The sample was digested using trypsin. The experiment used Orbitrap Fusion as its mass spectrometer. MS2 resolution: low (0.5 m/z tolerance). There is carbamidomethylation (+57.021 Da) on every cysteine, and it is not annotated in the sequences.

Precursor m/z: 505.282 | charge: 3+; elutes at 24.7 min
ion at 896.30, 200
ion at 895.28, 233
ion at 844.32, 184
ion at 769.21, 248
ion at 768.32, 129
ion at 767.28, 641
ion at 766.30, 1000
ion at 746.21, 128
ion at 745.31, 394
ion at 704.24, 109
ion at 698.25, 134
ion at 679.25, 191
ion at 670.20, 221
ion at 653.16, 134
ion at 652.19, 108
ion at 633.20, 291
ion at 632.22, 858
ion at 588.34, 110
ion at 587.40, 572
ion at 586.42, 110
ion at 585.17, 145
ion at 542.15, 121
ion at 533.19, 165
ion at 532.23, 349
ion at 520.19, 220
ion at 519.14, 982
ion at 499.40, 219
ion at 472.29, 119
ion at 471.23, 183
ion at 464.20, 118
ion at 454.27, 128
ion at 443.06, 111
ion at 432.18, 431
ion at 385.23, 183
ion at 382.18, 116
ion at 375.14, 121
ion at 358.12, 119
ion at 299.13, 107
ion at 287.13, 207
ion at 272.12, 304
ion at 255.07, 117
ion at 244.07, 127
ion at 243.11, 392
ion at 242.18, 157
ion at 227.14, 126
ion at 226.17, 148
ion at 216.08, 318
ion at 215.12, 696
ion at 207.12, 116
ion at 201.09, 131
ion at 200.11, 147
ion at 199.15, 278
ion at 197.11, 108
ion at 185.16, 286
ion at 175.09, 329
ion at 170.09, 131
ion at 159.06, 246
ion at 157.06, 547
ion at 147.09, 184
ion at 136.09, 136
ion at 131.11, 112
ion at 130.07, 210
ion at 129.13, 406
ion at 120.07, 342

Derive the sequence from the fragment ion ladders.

With a charge of 3+, the precursor at m/z 505.282 amounts to 1512.824 Da as a neutral molecule.

y series (read from the C-terminus; start 19.018, water plus a proton):
y1 175.09: +156.07 = R
y3 375.14: +200.05 = possibly A + E, or L/I + S, or T + V (order not shown)
y4 432.18: +57.04 = G
y5 519.14: +86.96 = S
y6 632.22: +113.08 = L/I
y7 745.31: +113.09 = L/I
y8 844.32: +99.01 = V
MH+ - last y ion: 669.51 = an unresolved gap

b ladder, read from the N-terminal end, beginning with a proton (1.007):
b2 185.16: +184.15 = possibly A + L/I, or P + S (order not shown)
b3 272.12: +86.96 = S
b5 471.23: +199.11 = possibly A + K/Q (order not shown)
b6 542.15: +70.92 = A
b8 769.21: +227.06 = possibly A + R, or K/Q + V, or L/I + N (order not shown)

The complement of y 844.32 lies 128.37 from b 542.15: K/Q

Reading, N- to C-terminus: [gap 184.15]S[gap 199.11]A(K/Q)VLLSG[gap 200.05]R (unresolved stretches are given as masses). Leu and Ile weigh the same, so both are written L.

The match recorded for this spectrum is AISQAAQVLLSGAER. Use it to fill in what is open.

- AI: calculated 184.121, observed 184.15
- QA: calculated 199.096, observed 199.11
- AE: calculated 200.080, observed 200.05
Its calculated mass is 1512.826 Da, and the precursor gives 1512.824.

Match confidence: 0.99
Explained peaks: a2 or y1-H2O at 157.06; y1 at 175.09; b2 at 185.16; b3 at 272.12; y3-NH3 at 358.12; y3 at 375.14; b4-H2O at 382.18; b8²⁺ at 385.23; y4 at 432.18; b5 at 471.23; p-H2O³⁺ at 499.40; y5 at 519.14; y5 iso1 at 520.19; b6 at 542.15; y6 at 632.22; y6 iso1 at 633.20; b7 or b14²⁺ at 670.20; y7 at 745.31; y7 iso1 at 746.21; b8 at 769.21; y8 at 844.32